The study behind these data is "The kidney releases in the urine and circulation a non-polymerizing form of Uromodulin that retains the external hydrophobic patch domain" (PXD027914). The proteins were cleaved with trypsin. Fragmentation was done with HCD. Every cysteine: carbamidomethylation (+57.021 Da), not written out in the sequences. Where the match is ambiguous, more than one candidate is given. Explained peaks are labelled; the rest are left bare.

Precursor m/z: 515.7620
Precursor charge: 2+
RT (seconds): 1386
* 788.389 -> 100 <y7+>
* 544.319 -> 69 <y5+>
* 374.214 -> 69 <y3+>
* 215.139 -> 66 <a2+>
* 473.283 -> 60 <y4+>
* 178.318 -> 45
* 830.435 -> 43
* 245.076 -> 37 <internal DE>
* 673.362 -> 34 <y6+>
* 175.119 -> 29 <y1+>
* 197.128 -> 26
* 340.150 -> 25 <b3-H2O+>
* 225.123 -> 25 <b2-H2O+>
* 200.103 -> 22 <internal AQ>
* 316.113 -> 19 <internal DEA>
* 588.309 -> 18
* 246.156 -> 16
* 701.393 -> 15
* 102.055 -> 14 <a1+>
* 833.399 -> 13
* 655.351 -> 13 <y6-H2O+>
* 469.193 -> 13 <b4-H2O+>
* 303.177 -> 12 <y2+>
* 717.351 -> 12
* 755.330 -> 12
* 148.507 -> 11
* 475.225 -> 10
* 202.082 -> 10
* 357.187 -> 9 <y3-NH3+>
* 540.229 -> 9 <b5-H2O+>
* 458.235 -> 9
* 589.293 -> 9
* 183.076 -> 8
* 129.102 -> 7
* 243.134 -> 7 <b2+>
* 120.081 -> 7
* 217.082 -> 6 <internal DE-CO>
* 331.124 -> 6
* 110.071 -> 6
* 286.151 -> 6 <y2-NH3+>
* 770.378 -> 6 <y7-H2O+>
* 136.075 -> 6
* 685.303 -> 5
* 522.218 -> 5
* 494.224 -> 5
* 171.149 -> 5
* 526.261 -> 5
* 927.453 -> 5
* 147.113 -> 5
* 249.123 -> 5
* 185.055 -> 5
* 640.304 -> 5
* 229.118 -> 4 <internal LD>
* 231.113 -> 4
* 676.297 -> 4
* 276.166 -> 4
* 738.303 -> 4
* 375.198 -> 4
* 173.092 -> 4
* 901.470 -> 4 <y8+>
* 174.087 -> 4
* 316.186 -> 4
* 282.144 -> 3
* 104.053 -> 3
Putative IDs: {"ELDEAVAQR": "99%"}
Monoisotopic mass: 1029.5091 Da; Backbone bonds with an ion: 8 of 8; Order not fixed by the main ion series: none